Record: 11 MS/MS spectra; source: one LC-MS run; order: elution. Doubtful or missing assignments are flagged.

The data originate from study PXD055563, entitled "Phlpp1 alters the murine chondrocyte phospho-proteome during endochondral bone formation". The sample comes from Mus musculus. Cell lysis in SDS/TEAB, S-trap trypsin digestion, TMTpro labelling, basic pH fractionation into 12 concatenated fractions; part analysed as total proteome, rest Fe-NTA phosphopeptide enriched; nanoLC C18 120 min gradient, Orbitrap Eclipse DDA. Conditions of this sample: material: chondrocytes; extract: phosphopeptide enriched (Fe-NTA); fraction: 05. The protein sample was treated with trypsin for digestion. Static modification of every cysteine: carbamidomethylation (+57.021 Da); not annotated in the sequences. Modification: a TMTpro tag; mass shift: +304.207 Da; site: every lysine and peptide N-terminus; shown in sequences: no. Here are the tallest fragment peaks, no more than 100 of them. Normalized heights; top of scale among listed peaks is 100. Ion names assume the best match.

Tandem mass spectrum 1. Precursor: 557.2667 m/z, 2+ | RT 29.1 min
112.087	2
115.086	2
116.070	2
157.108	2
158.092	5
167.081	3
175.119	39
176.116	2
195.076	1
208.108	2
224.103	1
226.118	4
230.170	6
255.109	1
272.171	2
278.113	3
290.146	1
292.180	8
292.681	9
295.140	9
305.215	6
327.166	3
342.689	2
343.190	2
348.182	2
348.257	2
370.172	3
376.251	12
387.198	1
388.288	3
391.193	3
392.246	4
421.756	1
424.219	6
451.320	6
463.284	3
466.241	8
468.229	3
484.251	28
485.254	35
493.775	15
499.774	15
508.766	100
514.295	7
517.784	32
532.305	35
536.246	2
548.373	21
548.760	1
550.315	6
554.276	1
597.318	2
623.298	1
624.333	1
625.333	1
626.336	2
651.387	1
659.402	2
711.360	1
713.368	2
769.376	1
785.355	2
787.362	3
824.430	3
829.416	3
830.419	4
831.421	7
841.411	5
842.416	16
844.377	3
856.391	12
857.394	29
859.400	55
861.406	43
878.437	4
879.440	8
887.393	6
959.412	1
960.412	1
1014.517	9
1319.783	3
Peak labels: Imm-R-NH3 at 112.087 | y1-H2O+ at 157.108 | y1-NH3+ at 158.092 | y1+ at 175.119 | y2+ at 290.146 | intact tag at 305.215 | a1+ at 348.257 | y3-NH3+ at 370.172 | b1+ at 376.251 | y3+ at 387.198 | b2+ at 463.284 | y4-H2O+ at 466.241 | y4+ at 484.251 | b3-H3PO4+ at 532.305
Matches:
1. ASS(ph)PPDR	0.99
Elemental formula: C37[13C]7H74N11[15N]2O18P
Share of listed intensity explained: 21%
From protein: Arginine and glutamate-rich protein 1 (Arglu1, Q3UL36)
Observed mass: 1112.519 Da

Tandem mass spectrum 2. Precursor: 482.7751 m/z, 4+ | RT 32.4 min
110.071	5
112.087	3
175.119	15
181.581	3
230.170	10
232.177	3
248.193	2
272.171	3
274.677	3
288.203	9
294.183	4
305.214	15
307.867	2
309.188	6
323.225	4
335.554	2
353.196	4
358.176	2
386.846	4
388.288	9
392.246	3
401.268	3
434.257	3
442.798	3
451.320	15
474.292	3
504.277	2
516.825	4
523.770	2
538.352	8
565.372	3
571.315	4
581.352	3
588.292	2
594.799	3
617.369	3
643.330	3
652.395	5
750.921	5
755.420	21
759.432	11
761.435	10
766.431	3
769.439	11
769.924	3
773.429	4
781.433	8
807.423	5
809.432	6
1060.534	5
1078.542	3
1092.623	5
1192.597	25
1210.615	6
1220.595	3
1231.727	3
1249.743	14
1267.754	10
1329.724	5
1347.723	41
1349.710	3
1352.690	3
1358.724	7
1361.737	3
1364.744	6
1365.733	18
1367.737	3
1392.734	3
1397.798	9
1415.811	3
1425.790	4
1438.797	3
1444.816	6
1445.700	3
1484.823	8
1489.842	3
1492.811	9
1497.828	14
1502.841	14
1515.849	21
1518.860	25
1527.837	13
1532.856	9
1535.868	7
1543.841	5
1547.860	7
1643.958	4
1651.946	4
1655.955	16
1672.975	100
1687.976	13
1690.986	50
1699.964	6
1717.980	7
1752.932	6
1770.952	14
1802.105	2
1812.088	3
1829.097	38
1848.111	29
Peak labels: Imm-R-NH3 at 112.087 | b2++ at 274.677 | intact tag at 305.214 | b3-H3PO4++ at 309.188 | b3++ at 358.176 | b1+ at 392.246 | y1+ at 451.320 | y2+ at 538.352 | b3-H3PO4+ at 617.369 | y3+ at 652.395 | y4+ at 781.433
Matches:
1. SRS(ph)KENSK	0.90
Elemental formula: C60[13C]21H142N17[15N]6O27P
Share of listed intensity explained: 8%
From protein: Peptidyl-prolyl cis-trans isomerase G (Ppig, A2AR02)
Observed mass: 1927.071 Da

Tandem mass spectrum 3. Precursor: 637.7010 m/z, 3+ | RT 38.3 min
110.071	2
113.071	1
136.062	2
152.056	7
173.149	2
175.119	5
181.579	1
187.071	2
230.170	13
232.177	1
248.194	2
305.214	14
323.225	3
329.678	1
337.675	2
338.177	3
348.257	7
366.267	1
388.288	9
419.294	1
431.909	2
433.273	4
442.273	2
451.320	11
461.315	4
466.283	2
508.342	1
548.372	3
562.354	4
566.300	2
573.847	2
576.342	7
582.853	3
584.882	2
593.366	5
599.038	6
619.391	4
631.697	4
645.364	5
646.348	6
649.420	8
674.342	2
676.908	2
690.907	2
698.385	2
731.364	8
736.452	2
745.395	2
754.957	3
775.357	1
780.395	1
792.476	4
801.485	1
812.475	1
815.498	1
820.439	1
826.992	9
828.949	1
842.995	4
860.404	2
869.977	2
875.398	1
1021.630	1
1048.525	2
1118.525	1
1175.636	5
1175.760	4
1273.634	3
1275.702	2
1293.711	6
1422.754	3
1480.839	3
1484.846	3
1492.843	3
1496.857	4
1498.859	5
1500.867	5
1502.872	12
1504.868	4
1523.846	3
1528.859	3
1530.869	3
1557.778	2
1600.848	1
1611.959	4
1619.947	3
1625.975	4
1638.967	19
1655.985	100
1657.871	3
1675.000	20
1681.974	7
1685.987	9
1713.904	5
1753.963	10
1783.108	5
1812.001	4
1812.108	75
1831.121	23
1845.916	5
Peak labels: intact tag at 305.214 | y1+ at 451.320 | b1+ at 461.315 | b2+ at 576.342 | b5-H3PO4++ at 582.853 | y5++ at 584.882 | y6-H3PO4++ at 619.391 | parent-H2O+++ at 631.697 | b3-H3PO4+ at 645.364 | y3+ at 649.420 | y7-H3PO4++ at 676.908 | y4+ at 736.452 | b4+ at 1175.636
Matches:
1. RDS(ph)KSPTK	0.90
Elemental formula: C61[13C]21H143N16[15N]6O26P
Share of listed intensity explained: 12%
Observed mass: 1910.081 Da

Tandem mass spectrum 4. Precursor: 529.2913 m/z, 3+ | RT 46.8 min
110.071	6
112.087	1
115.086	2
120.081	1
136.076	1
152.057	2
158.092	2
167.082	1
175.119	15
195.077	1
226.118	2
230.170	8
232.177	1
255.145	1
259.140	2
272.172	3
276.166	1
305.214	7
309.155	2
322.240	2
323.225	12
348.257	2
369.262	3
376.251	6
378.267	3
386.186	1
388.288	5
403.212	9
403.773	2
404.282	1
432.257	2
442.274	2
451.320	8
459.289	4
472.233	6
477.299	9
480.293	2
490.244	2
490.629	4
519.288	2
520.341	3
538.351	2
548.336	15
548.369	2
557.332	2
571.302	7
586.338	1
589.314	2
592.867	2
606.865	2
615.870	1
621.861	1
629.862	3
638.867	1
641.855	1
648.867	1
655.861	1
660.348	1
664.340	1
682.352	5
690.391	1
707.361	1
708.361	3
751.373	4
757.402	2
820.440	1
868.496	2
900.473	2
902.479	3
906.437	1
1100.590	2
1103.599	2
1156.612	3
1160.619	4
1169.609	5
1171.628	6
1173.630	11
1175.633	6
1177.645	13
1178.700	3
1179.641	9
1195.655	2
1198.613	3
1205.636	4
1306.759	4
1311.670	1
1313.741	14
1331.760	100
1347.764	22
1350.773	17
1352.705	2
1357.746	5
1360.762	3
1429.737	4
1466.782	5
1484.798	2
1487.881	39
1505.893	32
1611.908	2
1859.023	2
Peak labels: Imm-R-NH3 at 112.087 | Imm-Y at 136.076 | y1-NH3+ at 158.092 | y1+ at 175.119 | y2-NH3+ at 259.140 | y2+ at 276.166 | intact tag at 305.214 | b1++ at 369.262 | b2-H3PO4++ at 403.773 | y4+ at 432.257 | y5+ at 519.288 | b5-H3PO4++ at 557.332 | b6-H3PO4++ at 606.865 | y6-H2O+ at 664.340 | y6+ at 682.352 | y7-H3PO4+ at 751.373
Matches:
1. KS(ph)YSGVTR	0.90
Elemental formula: C54[13C]14H115N14[15N]4O22P
Share of listed intensity explained: 10%
From protein: Septin-9 (Septin9, Q80UG5)
Observed mass: 1584.852 Da

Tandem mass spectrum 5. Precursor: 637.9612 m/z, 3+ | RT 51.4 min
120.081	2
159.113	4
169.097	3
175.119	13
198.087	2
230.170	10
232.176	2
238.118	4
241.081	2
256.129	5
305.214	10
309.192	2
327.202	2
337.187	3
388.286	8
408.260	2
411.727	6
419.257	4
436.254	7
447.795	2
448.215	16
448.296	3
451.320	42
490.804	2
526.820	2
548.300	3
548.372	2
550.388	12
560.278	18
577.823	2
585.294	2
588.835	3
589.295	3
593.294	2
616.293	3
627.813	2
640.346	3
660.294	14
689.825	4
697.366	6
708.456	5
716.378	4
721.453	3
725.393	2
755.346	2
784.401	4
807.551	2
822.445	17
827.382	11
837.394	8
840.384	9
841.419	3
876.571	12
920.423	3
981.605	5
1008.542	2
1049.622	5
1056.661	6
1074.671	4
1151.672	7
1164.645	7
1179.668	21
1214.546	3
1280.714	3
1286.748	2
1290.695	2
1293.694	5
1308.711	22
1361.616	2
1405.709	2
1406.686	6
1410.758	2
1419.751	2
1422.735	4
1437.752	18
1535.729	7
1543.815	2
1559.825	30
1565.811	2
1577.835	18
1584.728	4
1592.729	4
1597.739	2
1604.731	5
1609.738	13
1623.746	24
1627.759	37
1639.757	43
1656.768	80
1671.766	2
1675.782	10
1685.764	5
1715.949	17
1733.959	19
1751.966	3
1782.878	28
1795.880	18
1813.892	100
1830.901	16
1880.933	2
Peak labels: Imm-F at 120.081 | y1+ at 175.119 | intact tag at 305.214 | a1+ at 408.260 | b1+ at 436.254 | y5+ at 560.278 | y13-H3PO4++ at 616.293 | b10-H3PO4++ at 627.813 | b3+ at 640.346 | y14-H3PO4++ at 689.825 | b4+ at 697.366 | y6+ at 716.378 | b5+ at 784.401 | b6+ at 841.419
Matches:
1. MFGGSGTSS(ph)RPSSNR	0.45
2. MFGGSGTS(ph)SRPSSNR	0.30
3. MFGGSGT(ph)SSRPSSNR	0.15
The peaks do not settle the modification site.
From protein: Vimentin (Vim, P20152)
Observed mass: 1910.862 Da

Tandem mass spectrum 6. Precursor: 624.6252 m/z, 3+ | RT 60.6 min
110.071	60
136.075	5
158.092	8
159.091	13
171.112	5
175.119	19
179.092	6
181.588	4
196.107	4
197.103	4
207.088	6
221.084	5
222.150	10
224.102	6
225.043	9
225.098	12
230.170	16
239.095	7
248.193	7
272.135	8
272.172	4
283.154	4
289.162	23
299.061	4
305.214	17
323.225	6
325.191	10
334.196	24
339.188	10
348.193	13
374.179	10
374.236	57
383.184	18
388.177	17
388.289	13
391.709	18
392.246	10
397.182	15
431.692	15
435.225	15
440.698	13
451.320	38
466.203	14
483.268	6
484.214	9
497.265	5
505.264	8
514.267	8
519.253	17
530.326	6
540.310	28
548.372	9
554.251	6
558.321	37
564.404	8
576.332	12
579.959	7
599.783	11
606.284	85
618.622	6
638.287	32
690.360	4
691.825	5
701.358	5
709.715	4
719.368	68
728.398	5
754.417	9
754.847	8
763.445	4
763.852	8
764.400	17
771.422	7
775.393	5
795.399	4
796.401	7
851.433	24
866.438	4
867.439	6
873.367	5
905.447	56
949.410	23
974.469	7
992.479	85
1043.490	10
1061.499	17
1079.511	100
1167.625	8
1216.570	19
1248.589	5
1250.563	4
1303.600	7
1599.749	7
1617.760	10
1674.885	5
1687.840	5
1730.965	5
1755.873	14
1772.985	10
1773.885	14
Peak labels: Imm-H at 110.071 | y1-NH3+ at 158.092 | Imm-W at 159.091 | y1+ at 175.119 | internal SH-CO at 197.103 | internal SH-H2O at 207.088 | internal SH at 225.098 | y3-NH3+ at 272.135 | y3+ at 289.162 | intact tag at 305.214 | b4-H3PO4++ at 348.193 | b4-H2O++ at 388.177 | b5-H3PO4++ at 391.709 | b4++ at 397.182 | b5-H2O++ at 431.692 | b6-H3PO4++ at 435.225 | b5++ at 440.698 | b6++ at 484.214 | y5+ at 519.253 | b3-H3PO4+ at 558.321 | y11-H2O++ at 599.783 | y6+ at 606.284 | parent-H2O+++ at 618.622 | b3-H2O+ at 638.287 | y13-H2O++ at 691.825 | y7-H2O+ at 701.358 | y7+ at 719.368 | y8+ at 905.447 | b6-H2O+ at 949.410 | y9-H2O+ at 974.469 | y9+ at 992.479 | y10-H2O+ at 1061.499 | y10+ at 1079.511 | y11+ at 1216.570 | y12+ at 1303.600
Matches:
1. S(ph)PSHSSWLSTEGGR	0.90
2. SPS(ph)HSSWLSTEGGR	0.10
The peaks do not settle the modification site.
Elemental formula: C70[13C]7H120N21[15N]2O29P
Share of listed intensity explained: 58%
From protein: Rab11 family-interacting protein 5 (Rab11fip5, Q8R361)
Observed mass: 1870.854 Da

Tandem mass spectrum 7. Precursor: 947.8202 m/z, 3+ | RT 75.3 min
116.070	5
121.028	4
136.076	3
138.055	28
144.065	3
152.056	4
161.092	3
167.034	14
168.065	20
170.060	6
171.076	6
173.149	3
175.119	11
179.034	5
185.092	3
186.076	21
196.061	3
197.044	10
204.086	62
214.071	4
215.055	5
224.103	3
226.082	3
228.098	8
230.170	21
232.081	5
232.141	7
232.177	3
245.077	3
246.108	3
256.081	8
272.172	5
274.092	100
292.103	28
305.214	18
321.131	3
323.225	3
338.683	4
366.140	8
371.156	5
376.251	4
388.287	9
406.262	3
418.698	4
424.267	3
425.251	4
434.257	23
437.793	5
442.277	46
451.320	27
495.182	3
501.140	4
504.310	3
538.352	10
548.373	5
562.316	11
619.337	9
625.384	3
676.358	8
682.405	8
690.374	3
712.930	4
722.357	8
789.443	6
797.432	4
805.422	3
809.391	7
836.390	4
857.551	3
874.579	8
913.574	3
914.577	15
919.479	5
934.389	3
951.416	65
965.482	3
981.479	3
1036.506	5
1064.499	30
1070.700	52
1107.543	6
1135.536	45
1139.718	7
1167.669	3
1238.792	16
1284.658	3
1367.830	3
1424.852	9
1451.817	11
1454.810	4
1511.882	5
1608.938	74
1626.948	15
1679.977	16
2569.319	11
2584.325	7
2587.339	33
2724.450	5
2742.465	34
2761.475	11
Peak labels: y1+ at 175.119 | y2+ at 232.141 | intact tag at 305.214 | internal PSGE at 371.156 | a1+ at 406.262 | y4-H2O+ at 424.267 | y4-NH3+ at 425.251 | b1+ at 434.257 | y5++ at 437.793 | y4+ at 442.277 | b2+ at 562.316 | b3+ at 676.358 | y11-H3PO4++ at 712.930 | b4+ at 836.390 | y5-NH3+ at 857.551 | y5+ at 874.579 | b5-NH3+ at 934.389 | b5+ at 951.416 | a6+ at 1036.506 | b6+ at 1064.499 | y7+ at 1070.700 | a7+ at 1107.543 | b7+ at 1135.536 | y8-H3PO4+ at 1139.718 | y9-H3PO4+ at 1238.792 | y10-H3PO4+ at 1367.830 | y11-H3PO4+ at 1424.852 | y12-H3PO4+ at 1511.882 | y13-H3PO4+ at 1608.938 | y14-H3PO4+ at 1679.977
Matches:
1. EQNCDLAPSGEVS(ph)PVKPLGR	0.99
Elemental formula: C106[13C]14H200N29[15N]4O41PS
Share of listed intensity explained: 41%
From protein: Microprocessor complex subunit DGCR8 (Dgcr8, Q9EQM6)
Observed mass: 2840.439 Da

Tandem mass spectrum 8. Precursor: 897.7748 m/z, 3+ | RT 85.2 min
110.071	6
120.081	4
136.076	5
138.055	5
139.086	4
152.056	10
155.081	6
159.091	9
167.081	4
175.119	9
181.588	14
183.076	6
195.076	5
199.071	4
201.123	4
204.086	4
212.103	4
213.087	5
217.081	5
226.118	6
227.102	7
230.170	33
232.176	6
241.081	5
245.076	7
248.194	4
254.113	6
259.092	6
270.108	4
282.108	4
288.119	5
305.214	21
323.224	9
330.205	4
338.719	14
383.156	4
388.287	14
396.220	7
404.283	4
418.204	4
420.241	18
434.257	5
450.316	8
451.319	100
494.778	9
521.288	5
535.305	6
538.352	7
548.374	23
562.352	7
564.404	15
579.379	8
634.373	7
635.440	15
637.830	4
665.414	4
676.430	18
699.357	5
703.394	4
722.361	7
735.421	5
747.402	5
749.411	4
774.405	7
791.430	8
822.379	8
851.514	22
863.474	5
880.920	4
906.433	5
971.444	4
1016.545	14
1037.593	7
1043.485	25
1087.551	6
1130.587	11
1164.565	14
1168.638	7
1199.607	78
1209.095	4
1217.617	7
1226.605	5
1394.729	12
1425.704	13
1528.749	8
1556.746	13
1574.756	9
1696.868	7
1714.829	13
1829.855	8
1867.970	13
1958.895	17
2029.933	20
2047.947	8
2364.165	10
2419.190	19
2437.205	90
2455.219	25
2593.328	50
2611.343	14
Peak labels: Imm-W at 159.091 | internal PGA at 226.118 | internal SEA-H2O at 270.108 | internal SEA at 288.119 | intact tag at 305.214 | b4++ at 396.220 | b1+ at 420.241 | y1+ at 451.319 | y2+ at 564.404 | y3+ at 635.440 | b4-NH3+ at 774.405 | b4+ at 791.430 | y5+ at 851.514 | b7+ at 1016.545 | y6+ at 1037.593 | y17-H3PO4++ at 1087.551 | b8+ at 1130.587 | y7+ at 1168.638 | b9-H3PO4+ at 1199.607 | y9+ at 1394.729 | b11-H3PO4+ at 1425.704 | b12-H3PO4+ at 1556.746 | b14-H3PO4+ at 1829.855 | b15-H3PO4+ at 1958.895 | b16-H3PO4+ at 2029.933
Matches:
1. DNTRPGANS(ph)PEMWSEAIK	0.99
Elemental formula: C100[13C]14H182N27[15N]4O39PS
Share of listed intensity explained: 38%
From protein: ATP-dependent RNA helicase DDX1 (Ddx1, Q91VR5)
Observed mass: 2690.303 Da

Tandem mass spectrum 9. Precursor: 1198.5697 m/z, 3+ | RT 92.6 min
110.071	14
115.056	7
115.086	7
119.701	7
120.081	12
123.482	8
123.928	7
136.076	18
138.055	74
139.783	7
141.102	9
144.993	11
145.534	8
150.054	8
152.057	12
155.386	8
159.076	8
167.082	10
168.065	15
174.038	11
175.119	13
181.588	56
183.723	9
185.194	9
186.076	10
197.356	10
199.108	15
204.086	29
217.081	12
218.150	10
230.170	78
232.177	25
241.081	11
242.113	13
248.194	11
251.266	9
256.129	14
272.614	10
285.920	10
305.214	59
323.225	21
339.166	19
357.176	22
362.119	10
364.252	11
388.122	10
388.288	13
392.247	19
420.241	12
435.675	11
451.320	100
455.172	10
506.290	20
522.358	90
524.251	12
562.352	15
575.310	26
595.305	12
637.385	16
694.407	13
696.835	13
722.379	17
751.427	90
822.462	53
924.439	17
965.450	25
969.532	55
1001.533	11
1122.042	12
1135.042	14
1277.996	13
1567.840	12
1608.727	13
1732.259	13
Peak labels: Imm-F at 120.081 | internal SAP at 256.129 | intact tag at 305.214 | internal APST at 357.176 | a1+ at 364.252 | b1+ at 392.247 | y1+ at 451.320 | b2+ at 506.290 | y2+ at 522.358 | b3-H3PO4+ at 575.310 | y3+ at 637.385 | y4+ at 694.407 | b4-H3PO4+ at 722.379 | y5+ at 751.427 | y6+ at 822.462 | b6-H3PO4+ at 924.439 | y7+ at 969.532 | y13+ at 1567.840
Matches:
1. SNS(ph)FSDEREFSAPSTPTGTLEFAGGDAK	0.65
2. SNSFS(ph)DEREFSAPSTPTGTLEFAGGDAK	0.15
The peaks do not settle the modification site.
Observed mass: 3592.687 Da

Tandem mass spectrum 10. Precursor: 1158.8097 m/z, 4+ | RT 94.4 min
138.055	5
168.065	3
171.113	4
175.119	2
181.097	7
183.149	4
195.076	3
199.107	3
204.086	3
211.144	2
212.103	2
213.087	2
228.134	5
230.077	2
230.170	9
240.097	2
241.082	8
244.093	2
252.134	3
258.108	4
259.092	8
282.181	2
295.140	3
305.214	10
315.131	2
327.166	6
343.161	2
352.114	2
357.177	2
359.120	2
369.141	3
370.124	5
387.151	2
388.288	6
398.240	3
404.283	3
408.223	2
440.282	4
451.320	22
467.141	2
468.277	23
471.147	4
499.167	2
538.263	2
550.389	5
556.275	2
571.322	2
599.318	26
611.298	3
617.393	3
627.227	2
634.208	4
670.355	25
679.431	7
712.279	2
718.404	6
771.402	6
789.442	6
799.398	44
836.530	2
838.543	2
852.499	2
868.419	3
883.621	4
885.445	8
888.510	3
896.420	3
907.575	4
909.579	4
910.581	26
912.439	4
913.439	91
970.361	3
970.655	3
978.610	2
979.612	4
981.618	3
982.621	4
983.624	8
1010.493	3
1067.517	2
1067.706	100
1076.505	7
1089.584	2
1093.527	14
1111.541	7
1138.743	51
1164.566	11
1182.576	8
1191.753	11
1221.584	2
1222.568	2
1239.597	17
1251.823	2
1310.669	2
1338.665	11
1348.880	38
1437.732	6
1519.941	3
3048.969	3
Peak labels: internal PT-CO at 171.113 | internal PT-H2O at 181.097 | internal PI-CO at 183.149 | internal PT at 199.107 | internal PI at 211.144 | internal NP at 212.103 | internal VQ at 228.134 | internal DN at 230.077 | internal QE-H2O at 240.097 | internal EE-H2O at 241.082 | internal EN at 244.093 | internal QE at 258.108 | internal EE at 259.092 | internal PIA at 282.181 | intact tag at 305.214 | internal AEN at 315.131 | internal PTAG at 327.166 | internal DNL at 343.161 | internal VQE at 357.177 | internal EDN at 359.120 | internal QEE-H2O at 369.141 | internal QEE at 387.151 | a1+ at 440.282 | y1+ at 451.320 | b1+ at 468.277 | a2+ at 571.322 | b2+ at 599.318 | internal PSK at 617.393 | b3+ at 670.355 | a4+ at 771.402 | b4+ at 799.398 | y11-H3PO4++ at 852.499 | y2+ at 883.621 | a5+ at 885.445 | b5-NH3+ at 896.420 | b5+ at 913.439 | y3+ at 970.655 | b6+ at 1010.493 | y4+ at 1067.706 | b7-H2O+ at 1093.527 | b7+ at 1111.541 | y5+ at 1138.743 | b8-H2O+ at 1164.566 | b8+ at 1182.576 | b9-H2O+ at 1221.584 | b9-NH3+ at 1222.568 | b9+ at 1239.597 | y6+ at 1251.823 | a10+ at 1310.669 | b10+ at 1338.665 | y7+ at 1348.880 | b11+ at 1437.732 | y9+ at 1519.941
Matches:
1. YMAENPTAGVVQEEEEDNLEYDS(ph)DGNPIAPSKK	0.85
2. YMAENPTAGVVQEEEEDNLEY(ph)DSDGNPIAPSKK	0.10
The peaks do not settle the modification site.
Elemental formula: C178[13C]21H311N42[15N]6O73PS
Share of listed intensity explained: 76%
From protein: ATP-dependent RNA helicase DDX42 (Ddx42, Q810A7)
Observed mass: 4631.210 Da

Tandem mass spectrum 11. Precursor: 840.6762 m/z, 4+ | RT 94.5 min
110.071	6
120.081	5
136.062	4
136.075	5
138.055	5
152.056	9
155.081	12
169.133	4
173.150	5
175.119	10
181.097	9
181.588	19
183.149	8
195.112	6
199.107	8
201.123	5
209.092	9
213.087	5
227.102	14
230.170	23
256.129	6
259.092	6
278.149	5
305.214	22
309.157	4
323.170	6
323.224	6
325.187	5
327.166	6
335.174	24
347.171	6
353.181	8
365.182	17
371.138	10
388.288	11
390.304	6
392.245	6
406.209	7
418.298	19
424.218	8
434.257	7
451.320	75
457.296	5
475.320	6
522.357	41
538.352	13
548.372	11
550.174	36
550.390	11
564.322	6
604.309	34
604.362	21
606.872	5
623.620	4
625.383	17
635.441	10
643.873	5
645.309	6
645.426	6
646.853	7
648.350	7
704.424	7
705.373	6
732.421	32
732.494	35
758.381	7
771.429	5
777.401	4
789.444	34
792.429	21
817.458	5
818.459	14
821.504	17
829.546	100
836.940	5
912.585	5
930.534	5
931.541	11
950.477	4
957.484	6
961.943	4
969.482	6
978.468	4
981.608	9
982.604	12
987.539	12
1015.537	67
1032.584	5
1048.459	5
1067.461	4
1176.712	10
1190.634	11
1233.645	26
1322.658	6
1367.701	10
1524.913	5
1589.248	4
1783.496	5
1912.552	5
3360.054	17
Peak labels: internal GPT at 256.129 | intact tag at 305.214 | internal PQT-H2O at 309.157 | internal PPQ at 323.170 | internal PQT at 327.166 | internal PGPT at 353.181 | a1+ at 390.304 | b1+ at 418.298 | internal TPPQ at 424.218 | y1+ at 451.320 | b2+ at 475.320 | y2+ at 522.357 | b3+ at 604.362 | y3+ at 635.441 | a4+ at 704.424 | b4+ at 732.421 | y4+ at 732.494 | b5-H2O+ at 771.429 | b5+ at 789.444 | y5+ at 829.546 | y6-H3PO4+ at 912.585 | a7+ at 987.539 | b7+ at 1015.537 | b11+ at 1367.701
Matches:
1. LGEQGPEPGPTPPQTPT(ph)PPST(ph)PPLAK	0.30
2. LGEQGPEPGPTPPQT(ph)PTPPST(ph)PPLAK	0.20
3. LGEQGPEPGPTPPQTPTPPS(ph)T(ph)PPLAK	0.20
4. LGEQGPEPGPTPPQT(ph)PT(ph)PPSTPPLAK	0.15
The peaks do not settle the modification site.
From protein: Rho GTPase-activating protein 17 (Arhgap17, Q3UIA2)
Observed mass: 3358.676 Da